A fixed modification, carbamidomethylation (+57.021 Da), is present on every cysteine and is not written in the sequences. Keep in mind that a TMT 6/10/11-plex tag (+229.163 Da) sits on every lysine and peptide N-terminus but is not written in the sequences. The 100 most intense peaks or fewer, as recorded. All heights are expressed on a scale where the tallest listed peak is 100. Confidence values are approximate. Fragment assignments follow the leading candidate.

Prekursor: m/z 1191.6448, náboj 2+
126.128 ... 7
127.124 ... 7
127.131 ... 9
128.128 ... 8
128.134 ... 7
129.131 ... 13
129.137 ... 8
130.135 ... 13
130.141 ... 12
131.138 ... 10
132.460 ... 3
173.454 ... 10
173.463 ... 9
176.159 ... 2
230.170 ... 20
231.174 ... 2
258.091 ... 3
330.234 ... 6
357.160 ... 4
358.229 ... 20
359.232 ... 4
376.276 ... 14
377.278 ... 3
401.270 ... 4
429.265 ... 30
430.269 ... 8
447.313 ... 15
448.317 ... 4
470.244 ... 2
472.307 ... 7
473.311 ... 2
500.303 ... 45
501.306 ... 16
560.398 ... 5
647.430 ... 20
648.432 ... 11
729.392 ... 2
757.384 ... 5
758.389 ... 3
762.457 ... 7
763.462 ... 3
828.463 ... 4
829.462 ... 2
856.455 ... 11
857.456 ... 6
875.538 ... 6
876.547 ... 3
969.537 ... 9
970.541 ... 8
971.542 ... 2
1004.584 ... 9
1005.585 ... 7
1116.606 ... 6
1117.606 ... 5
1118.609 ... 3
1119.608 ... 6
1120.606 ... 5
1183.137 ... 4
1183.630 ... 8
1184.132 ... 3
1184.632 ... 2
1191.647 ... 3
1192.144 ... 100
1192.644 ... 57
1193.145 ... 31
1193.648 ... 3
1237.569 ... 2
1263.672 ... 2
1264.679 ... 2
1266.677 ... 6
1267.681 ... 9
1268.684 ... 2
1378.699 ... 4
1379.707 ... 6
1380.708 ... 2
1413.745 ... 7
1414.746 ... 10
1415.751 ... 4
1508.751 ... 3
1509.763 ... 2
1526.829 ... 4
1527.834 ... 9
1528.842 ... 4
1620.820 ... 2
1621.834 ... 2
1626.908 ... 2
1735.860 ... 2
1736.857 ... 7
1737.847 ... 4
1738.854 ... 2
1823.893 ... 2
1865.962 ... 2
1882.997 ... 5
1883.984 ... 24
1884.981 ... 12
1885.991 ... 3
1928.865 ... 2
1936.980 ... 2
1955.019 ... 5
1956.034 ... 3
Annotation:
ion	m/z
y1 +K	376.28
y2 +A	447.31
y3 +I	560.40
y4 +S	647.43
y5 +D	762.46
y6 +L	875.54
y7 +E	1004.58
y8 +D	1119.61
y9 +F	1266.68
y10 +F	1413.75
y11 +L	1526.83
y14 +PCV	1883.00
b1 +Q	358.23
b2 +A	429.27
b3 +A	500.30
b5 +PC	757.38
b6 +V	856.46
b7 +L	969.54
b8 +F	1116.61
b9 +F	1263.67
b10 +D	1378.70
b12 +EL	1620.82
b13 +D	1735.86
y14-NH3	1865.96
y15-NH3	1936.98
a1	330.23
a2	401.27
a3	472.31
a5	729.39
a6	828.46
precursor-NH3++	1183.14
precursor++	1191.65
int PC	258.09
int PCV	357.16
int PCVL	470.24
tag ion	230.17
reporter	126.13
reporter	127.12
reporter	127.13
reporter	128.13
reporter	128.13
reporter	129.13
reporter	129.14
reporter	130.14
reporter	130.14
reporter	131.14
tag ion isotope	231.17
b1 isotope	359.23
y1 isotope	377.28
b2 isotope	430.27
y2 isotope	448.32
a3 isotope	473.31
b3 isotope	501.31
y4 isotope	648.43
b5 isotope	758.39
y5 isotope	763.46
a6 isotope	829.46
b6 isotope	857.46
y6 isotope	876.55
b7 isotope	970.54
b7 2nd isotope	971.54
y7 isotope	1005.59
b8 isotope	1117.61
b8 2nd isotope	1118.61
y8 isotope	1120.61
precursor-NH3++ isotope	1183.63
precursor-NH3++ 2nd isotope	1184.13
precursor-NH3++ 3rd isotope	1184.63
b9 isotope	1264.68
y9 isotope	1267.68
y9 2nd isotope	1268.68
y10 isotope	1414.75
y10 2nd isotope	1415.75
b12 isotope	1621.83
Best candidate: QAAPCVLFFDELDSIAK
Probability: 99%
Molecular formula: C103[13C]8H174N22[15N]2O31S; Calculated monoisotopic mass: 2381.2707 Da; Error: +1.8 ppm; Cleavages seen: 15 of 16; Residues the ladder does not order: P4-C5

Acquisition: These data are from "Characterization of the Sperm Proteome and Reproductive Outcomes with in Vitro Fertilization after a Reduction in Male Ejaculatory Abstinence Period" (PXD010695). The sample under study is from Homo sapiens. Protease: trypsin. Measured on Orbitrap Fusion (HCD).